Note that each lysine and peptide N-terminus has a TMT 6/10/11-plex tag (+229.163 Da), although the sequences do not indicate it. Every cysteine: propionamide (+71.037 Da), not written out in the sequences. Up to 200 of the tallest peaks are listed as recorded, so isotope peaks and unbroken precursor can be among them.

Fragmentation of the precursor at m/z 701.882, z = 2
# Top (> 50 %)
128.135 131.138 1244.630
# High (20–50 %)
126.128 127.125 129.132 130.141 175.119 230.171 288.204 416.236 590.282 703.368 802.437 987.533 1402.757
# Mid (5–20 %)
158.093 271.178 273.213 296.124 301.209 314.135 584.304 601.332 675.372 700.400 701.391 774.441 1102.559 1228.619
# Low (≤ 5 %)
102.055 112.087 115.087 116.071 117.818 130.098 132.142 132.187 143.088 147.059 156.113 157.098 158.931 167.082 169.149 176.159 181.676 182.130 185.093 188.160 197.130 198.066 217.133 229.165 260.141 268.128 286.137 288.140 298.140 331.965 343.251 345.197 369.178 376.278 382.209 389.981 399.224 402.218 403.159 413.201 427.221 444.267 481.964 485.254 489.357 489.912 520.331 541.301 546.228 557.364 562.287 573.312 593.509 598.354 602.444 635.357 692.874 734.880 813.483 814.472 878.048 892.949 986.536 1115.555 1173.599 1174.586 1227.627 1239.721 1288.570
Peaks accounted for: 131.14 (tag reporter), 128.14 (tag reporter), 127.13 (tag reporter), 1402.76 (precursor+), 129.13 (tag reporter), 288.20 (y2+), 130.14 (tag reporter), 230.17 (cleaved tag), 802.44 (b5+), 175.12 (y1+), 987.53 (y8+), 590.28 (b3+), 416.24 (b2+), 126.13 (tag reporter), 601.33 (y5+), 584.30 (y5-NH3+), 314.14 (PSE internal), 1102.56 (y9+), 774.44 (a5+), 273.21 (a1+), 301.21 (b1+), 158.09 (y1-NH3+), 271.18 (y2-NH3+), 296.12 (PSE-H2O internal), 1115.56 (b8+), 562.29 (a3+), 185.09 (PS internal), 427.22 (PSEI internal), 813.48 (y7+), 167.08 (PS-H2O internal), 132.14 (tag reporter isotope), 157.10 (PS-CO internal), 288.14 (CL internal), 692.87 (precursor-H2O++), 413.20 (VPSE internal), 112.09 (R-NH3 immonium), 260.14 (CL-CO internal), 197.13 (VP internal), 102.06 (E immonium)
Putative peptide: ADCLVPSEIR - 99%
Mods: only the fixed ones
Elemental formula: C57[13C]4H104N15[15N]O19S
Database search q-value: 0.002
Neutral mass: 1401.749 Da
Order not shown by the fragments: L4-V5, P6-E8

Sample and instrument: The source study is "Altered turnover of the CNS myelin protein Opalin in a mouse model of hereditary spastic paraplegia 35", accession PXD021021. The sample material stems from Mus musculus. The study asks how loss of fatty acid 2-hydroxylase (FA2H), the cause of spastic paraplegia 35, changes the protein make-up of central nervous system myelin. Brain myelin from wild-type and FA2H knockout mice aged 6, 13 and 17 months was compared by TMT-labelled quantitative proteomics. Sample details: material: brain myelin; mixed conditions: wild type and FA2H knockout at 6, 13 and 17 months. Digestion of the proteins employed trypsin. What were the spectra measured on? LTQ Orbitrap Velos. Fragments with a clear isotope pattern were recalculated as singly charged ions.